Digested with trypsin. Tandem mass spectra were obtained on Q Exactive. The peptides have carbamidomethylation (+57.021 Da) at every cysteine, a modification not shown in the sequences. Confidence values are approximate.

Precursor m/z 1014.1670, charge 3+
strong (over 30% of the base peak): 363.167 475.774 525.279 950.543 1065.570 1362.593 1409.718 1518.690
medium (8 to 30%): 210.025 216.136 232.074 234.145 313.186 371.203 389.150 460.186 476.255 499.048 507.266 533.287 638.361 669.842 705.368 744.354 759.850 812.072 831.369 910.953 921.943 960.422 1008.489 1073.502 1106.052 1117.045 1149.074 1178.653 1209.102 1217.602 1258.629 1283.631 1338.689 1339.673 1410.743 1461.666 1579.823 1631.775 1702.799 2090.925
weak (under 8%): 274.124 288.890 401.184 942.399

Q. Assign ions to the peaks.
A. {"234.145": "y(2)", "371.203": "y(3)", "525.279": "y(5)", "638.361": "y(6)", "950.543": "y(9)", "475.774": "y(9)++", "1065.570": "y(10)", "533.287": "y(10)++", "1178.653": "y(11)", "1338.689": "y(12)", "669.842": "y(12)++", "1409.718": "y(13)", "705.368": "y(13)++", "1579.823": "y(15)", "1149.074": "y(22)++", "1217.602": "y(23)++", "1339.673": "y(25)++", "363.167": "b(3)", "476.255": "b(4)", "744.354": "b(6)", "831.369": "b(7)", "960.422": "b(8)", "1073.502": "b(9)", "1362.593": "b(12)", "1461.666": "b(13)", "1518.690": "b(14)", "759.850": "b(14)++", "1631.775": "b(15)", "1702.799": "b(16)", "2090.925": "b(19)", "216.136": "y(2)-H2O", "507.266": "y(5)-H2O", "1209.102": "y(23)-NH3++", "942.399": "b(8)-H2O", "1008.489": "precursor-NH3+++", "232.074": "int. AC", "313.186": "int. PSK", "389.150": "int. CID", "460.186": "int. ACID"}

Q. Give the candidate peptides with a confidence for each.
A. AYQLMHSEISSDVGIACIDPSKLPGHSK (high, 99%)

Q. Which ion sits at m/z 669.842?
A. The identity of the m/z 669.842 peak is y(12)++: the last 12 residues (CIDPSKLPGHSK), charge 2+.

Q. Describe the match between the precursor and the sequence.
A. Calculation gives m/z 1014.1671, hence an error of -0.1 ppm.

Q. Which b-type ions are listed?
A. b3, b4, b6, b7, b8, b9, b12, b13, b14, b15, b16 and b19.